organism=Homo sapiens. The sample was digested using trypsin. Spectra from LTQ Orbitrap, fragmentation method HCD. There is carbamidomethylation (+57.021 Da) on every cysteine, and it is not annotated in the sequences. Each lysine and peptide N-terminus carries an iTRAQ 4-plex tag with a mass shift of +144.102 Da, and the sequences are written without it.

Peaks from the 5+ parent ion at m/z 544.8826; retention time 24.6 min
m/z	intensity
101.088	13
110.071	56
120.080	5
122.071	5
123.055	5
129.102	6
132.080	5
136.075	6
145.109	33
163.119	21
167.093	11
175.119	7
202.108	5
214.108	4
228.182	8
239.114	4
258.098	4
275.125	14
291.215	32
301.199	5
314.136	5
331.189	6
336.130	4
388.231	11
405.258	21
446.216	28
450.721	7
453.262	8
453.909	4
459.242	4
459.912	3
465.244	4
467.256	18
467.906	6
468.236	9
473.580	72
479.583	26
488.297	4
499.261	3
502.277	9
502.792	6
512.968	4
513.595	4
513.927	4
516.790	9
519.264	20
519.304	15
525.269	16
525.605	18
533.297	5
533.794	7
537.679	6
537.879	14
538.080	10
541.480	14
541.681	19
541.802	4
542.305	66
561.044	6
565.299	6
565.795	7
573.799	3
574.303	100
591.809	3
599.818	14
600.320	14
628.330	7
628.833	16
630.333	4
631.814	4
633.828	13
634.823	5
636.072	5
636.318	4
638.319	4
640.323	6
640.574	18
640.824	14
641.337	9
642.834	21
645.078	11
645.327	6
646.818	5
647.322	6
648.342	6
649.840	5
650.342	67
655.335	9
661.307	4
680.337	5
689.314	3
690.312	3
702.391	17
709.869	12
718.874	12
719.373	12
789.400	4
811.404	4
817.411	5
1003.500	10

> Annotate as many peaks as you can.
y1 at 291.215; y2 at 405.258; y3 at 519.304; y4 at 648.342; y5 at 811.404; y6^2+ at 542.305; y7^2+ at 599.818; y8^2+ at 650.342; y9^2+ at 718.874; y9^3+ at 479.583; y10^3+ at 525.269; b1 at 331.189; b2 at 446.216; b4 at 661.307; b5^2+ at 467.256; b6^2+ at 516.790; b7^2+ at 574.303; b8^2+ at 642.834; y2-NH3 at 388.231; y3-NH3 at 502.277; y4-H2O at 630.333; y6-H2O^2+ at 533.297; y6-NH3^2+ at 533.794; y8-H2O^2+ at 641.337; y9-H2O^2+ at 709.869; b7-H2O^2+ at 565.299; b7-NH3^2+ at 565.795; b8-H2O^2+ at 633.828; a3 at 519.264; precursor-NH3^5+ at 541.480; internal-HT at 239.114; internal-HH at 275.125; internal-TNK at 488.297; internal-DKYE at 680.337; imm. H at 110.071; imm. Y at 136.075; tag ion at 145.109; y10^3+ 13C at 525.605; precursor-NH3^5+ 13C at 541.681; y7^2+ 13C at 600.320; y9^2+ 13C at 719.373

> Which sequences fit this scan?
WDTNKVDHHTDKYENNK
Probability: 99%
Other candidates: n/a